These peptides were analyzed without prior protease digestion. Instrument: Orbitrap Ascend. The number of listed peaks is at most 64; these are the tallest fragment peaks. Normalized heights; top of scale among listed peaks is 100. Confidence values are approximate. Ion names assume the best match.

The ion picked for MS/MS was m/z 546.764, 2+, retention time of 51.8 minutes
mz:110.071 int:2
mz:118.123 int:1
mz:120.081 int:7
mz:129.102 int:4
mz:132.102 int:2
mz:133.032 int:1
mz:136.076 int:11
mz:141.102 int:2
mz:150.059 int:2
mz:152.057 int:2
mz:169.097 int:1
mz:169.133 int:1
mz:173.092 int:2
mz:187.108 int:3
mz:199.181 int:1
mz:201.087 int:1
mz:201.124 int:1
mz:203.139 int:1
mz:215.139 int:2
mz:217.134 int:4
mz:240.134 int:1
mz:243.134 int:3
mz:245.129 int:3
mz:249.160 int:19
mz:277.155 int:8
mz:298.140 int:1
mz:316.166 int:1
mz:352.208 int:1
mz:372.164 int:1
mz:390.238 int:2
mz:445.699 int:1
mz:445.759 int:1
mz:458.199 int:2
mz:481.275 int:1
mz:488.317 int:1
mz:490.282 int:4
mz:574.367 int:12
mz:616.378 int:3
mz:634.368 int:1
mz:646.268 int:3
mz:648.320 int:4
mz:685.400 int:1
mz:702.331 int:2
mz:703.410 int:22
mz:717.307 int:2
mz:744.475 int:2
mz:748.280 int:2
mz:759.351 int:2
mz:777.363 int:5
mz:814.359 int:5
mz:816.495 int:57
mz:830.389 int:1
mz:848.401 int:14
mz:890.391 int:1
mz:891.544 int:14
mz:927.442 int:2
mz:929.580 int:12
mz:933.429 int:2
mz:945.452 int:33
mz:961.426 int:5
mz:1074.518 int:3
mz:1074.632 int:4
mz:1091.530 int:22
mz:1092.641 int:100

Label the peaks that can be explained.
132.102	y1 +L
203.139	y2 +A
648.320	y6
777.363	y7 +E
848.401	y8 +A
945.452	y9 +P
245.129	b2 +FP
316.166	b3 +A
890.391	b8
445.699	b8 2+
961.426	b9 +A
759.351	y7-H2O
830.389	y8-H2O
927.442	y9-H2O
217.134	a2
933.429	a9
120.081	Imm-F

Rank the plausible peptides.
FPAESDKDAL (secure, 99%)